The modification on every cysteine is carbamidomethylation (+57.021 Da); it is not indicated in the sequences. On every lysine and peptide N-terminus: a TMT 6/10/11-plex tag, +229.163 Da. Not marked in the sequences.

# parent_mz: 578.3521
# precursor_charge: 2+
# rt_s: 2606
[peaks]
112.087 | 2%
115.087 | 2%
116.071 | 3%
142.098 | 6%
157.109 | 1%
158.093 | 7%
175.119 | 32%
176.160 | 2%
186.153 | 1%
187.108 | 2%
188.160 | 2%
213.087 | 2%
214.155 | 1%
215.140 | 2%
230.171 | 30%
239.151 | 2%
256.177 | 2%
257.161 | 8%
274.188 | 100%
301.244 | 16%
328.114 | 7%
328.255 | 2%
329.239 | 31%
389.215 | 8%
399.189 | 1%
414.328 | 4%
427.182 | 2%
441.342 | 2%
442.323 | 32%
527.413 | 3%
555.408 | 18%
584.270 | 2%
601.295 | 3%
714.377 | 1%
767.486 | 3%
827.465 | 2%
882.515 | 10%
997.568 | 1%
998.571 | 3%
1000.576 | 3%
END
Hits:
#1 VILPDDVR (99%)
Mass error: +3.0 ppm; Intensity explained: 90%; Cleavages seen: 6 of 7; From protein: Rab-like protein 6 (Rabl6, Q5U3K5); Protein positions: 185-192; Stretches of unproven order: P4-D5
Peaks accounted for: {"112.087": "immonium R-NH3", "157.109": "y1-H2O", "158.093": "y1-NH3", "175.119": "y1", "213.087": "int(PD)", "230.171": "intact tag", "256.177": "y2-H2O", "257.161": "y2-NH3", "274.188": "y2", "301.244": "a1", "328.114": "int(PDD)", "329.239": "b1", "389.215": "y3", "414.328": "a2", "427.182": "int(PDDV)", "442.323": "b2", "527.413": "a3", "555.408": "b3", "584.270": "y5-NH3", "601.295": "y5", "714.377": "y6", "767.486": "b5", "827.465": "y7", "882.515": "b6"}

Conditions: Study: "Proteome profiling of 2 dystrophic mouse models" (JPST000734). Species sampled: Mus musculus. Recorded for this sample: strain: C57BL/6 background; material: tibialis anterior muscle; health: mixed: healthy and Duchenne muscular dystrophy models; time: 80 weeks of age; multiplexed genotypes: wild type, mdx, mdx52 (3 mice each); fraction: IEF fraction 28. Digestion: trypsin. Data were collected with HCD fragmentation on Q Exactive.